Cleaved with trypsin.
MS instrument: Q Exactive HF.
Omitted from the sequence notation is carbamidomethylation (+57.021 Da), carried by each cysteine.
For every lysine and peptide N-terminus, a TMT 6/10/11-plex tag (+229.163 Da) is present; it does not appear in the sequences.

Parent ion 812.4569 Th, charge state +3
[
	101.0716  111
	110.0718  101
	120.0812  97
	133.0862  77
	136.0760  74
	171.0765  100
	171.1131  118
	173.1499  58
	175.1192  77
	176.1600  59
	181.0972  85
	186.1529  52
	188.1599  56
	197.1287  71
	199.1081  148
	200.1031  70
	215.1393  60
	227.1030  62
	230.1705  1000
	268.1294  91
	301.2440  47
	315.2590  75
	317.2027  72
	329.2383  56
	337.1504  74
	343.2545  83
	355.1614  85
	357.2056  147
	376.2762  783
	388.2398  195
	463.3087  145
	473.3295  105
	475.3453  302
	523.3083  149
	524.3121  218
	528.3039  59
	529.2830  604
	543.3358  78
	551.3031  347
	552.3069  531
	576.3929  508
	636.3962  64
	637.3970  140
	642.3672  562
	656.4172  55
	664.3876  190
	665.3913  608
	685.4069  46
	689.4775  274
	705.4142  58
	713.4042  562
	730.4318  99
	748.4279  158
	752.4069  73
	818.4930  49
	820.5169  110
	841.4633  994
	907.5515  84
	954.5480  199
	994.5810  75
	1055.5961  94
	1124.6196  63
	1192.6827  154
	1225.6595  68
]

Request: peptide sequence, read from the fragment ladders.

With a charge of 3+, the precursor at m/z 812.4569 amounts to 2434.349 Da as a neutral molecule.

y series | from C-terminus | start H2O + H+ (19.018):
y1 376.2762: +357.2584 = K(+229.16)
y2 475.3453: +99.0691 = V
y3 576.3929: +101.0476 = T
y4 689.4775: +113.0846 = L/I
y5 820.5169: +131.0394 = M
y6 907.5515: +87.0346 = S
y7 994.5810: +87.0295 = S
y9 1192.6827: +198.1017 = possibly P + T
What remains between the final y ion and the whole peptide (MH+)? 1242.67 = a gap, left open

b series from the N-terminal end, starting value H+ (1.007):
b 529.2830: +528.2757 = a gap, left open
b 642.3672: +113.0842 = L/I
b 713.4042: +71.0370 = A
b 841.4633: +128.0591 = Q
b 954.5480: +113.0847 = L/I
b 1055.5961: +101.0481 = T

From b 1055.5961, y 1192.6827 and the neutral mass: 188.08 = possibly S + T

That gives <528.2757>LAQLT<188.08><198.1017>SSMLTVK; these steps do not settle the rest. Each L may be isoleucine.

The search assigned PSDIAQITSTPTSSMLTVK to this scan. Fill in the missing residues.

- [TMT6plex]-PSD: calculated 528.275, observed 528.2757
- ST: calculated 188.080, observed 188.08
- PT: calculated 198.100, observed 198.1017
The whole peptide comes to 2434.339 Da, against 2434.349 measured.

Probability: 99%
Assigned peaks:
230.1705  tag ion
841.4633  b6
376.2762  y1
529.2830  b3
642.3672  b4
713.4042  b5
576.3929  y3
475.3453  y2
689.4775  y4
954.5480  b7
1192.6827  y9
199.1081  internal-TP
171.1131  internal-TP-CO
101.0716  immonium Q
820.5169  y5
1055.5961  b8
181.0972  internal-TP-H2O
907.5515  y6
994.5810  y7
197.1287  internal-IT-H2O
200.1031  internal-AQ
1225.6595  b10-H2O
1124.6196  b9-H2O
215.1393  internal-IT
685.4069  a5